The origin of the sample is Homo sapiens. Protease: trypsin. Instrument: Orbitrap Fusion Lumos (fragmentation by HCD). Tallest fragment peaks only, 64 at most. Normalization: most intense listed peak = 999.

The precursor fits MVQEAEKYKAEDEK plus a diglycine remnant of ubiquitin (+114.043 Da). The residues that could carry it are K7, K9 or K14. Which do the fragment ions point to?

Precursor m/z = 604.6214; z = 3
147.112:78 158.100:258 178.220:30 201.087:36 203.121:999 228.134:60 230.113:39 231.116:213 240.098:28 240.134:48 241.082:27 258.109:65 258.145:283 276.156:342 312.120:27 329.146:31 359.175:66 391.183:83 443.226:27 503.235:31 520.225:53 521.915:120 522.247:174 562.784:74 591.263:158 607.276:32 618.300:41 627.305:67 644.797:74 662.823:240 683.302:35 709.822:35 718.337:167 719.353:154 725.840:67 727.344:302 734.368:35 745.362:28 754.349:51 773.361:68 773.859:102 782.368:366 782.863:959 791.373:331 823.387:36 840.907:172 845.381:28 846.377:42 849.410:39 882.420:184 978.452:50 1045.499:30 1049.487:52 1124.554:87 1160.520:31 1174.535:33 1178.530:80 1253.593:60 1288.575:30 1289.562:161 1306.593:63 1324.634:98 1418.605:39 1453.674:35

The site is K7: MVQEAEK[GG]YKAEDEK. The evidence from y6 at 719.353 and y7 at 882.420 fits K7 and not K9. The fragment evidence, y2 at 276.156, y5 at 591.263 and y7 at 882.420, agrees with K7 but not with K14.

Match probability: 0.99
Assignments: 147.112 -> y1, 201.087 -> int(EA), 203.121 -> a2, 228.134 -> int(VQ), 230.113 -> int(QE-CO), 231.116 -> b2, 240.098 -> int(QE-H2O), 258.109 -> int(QE), 258.145 -> y2-H2O, 276.156 -> y2, 329.146 -> int(QEA), 359.175 -> b3, 391.183 -> y3, 443.226 -> int(AEK[GG]), 520.225 -> y4, 562.784 -> y8²⁺, 591.263 -> y5, 618.300 -> y9-H2O²⁺, 627.305 -> y9²⁺, 662.823 -> y10²⁺, 718.337 -> y11-H2O²⁺, 719.353 -> y6, 727.344 -> y11²⁺, 782.368 -> y12-H2O²⁺, 782.863 -> y12-NH3²⁺, 791.373 -> y12²⁺, 840.907 -> y13²⁺, 882.420 -> y7, 1124.554 -> y8, 1253.593 -> y9, 1324.634 -> y10, 1453.674 -> y11